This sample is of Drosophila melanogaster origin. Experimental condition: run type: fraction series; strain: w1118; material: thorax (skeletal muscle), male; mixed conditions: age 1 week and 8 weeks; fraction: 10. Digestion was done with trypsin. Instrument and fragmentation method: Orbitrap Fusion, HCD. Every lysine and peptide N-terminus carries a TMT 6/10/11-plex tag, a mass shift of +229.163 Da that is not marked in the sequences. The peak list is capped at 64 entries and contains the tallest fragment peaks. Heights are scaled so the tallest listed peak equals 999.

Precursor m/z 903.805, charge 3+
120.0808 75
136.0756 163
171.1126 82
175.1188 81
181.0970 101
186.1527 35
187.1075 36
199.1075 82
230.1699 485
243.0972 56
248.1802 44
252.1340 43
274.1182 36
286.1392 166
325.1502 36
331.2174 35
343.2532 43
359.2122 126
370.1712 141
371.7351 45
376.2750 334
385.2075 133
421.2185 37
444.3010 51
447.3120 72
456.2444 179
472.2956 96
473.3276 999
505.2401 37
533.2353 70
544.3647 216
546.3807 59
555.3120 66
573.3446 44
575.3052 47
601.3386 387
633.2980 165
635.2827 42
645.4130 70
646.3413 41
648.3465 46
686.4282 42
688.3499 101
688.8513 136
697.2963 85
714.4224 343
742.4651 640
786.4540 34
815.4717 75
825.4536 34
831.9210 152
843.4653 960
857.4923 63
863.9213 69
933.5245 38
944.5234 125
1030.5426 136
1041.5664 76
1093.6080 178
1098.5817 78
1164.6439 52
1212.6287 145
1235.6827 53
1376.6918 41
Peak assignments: {"y1": 376.2750, "y2": 473.3276, "y3": 544.3647, "y4": 645.4130, "y5": 742.4651, "y5++": 371.7351, "y6": 857.4923, "y7": 944.5234, "b1": 359.2122, "b2": 472.2956, "b3": 601.3386, "b4": 714.4224, "b5": 843.4653, "b7": 1041.5664, "b8": 1098.5817, "b9": 1212.6287, "b5-H2O": 825.4536, "a1": 331.2174, "a2": 444.3010, "a3": 573.3446, "a4": 686.4282, "a5": 815.4717, "internal PT-CO": 171.1126, "internal PT-H2O": 181.0970, "internal SV": 187.1075, "internal PT": 199.1075, "internal PTGN": 370.1712, "internal PTGNY": 533.2353, "imm F": 120.0808, "imm Y": 136.0756, "intact tag": 230.1699}
Ranked matches:
#1 EIEIEPTGNYFGSVSDPTAPK [confident]
PTMs: only the fixed ones | Formula: C116[13C]8H191N25[15N]2O40 | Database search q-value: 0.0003